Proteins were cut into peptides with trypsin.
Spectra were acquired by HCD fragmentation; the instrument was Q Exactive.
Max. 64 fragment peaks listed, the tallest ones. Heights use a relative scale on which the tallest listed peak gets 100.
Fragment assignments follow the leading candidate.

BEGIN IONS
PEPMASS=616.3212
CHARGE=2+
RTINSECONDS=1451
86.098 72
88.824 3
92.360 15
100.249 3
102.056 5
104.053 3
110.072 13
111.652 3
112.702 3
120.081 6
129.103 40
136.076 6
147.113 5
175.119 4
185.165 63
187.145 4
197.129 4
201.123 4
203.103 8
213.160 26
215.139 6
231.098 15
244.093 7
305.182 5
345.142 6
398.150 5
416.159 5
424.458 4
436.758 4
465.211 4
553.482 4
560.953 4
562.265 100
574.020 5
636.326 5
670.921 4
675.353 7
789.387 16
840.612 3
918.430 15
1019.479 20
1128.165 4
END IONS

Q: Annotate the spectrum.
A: Imm-L/I = 86.098, Imm-E = 102.056, y1-H2O = 129.103, y1 = 147.113, a2 = 185.165, internal LT-CO = 187.145, internal LT-H2O = 197.129, internal TE-CO = 203.103, b2 = 213.160, internal LT = 215.139, internal TE = 231.098, internal EN = 244.093, y3 = 305.182, internal TEN = 345.142, internal PC(+57.02)GT = 416.159, y4 = 465.211, y5 = 562.265, y6 = 675.353, y7 = 789.387, y8 = 918.430, y9 = 1019.479

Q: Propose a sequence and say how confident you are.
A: VLTENIPC(+57.02)GTK (very strong, 99%)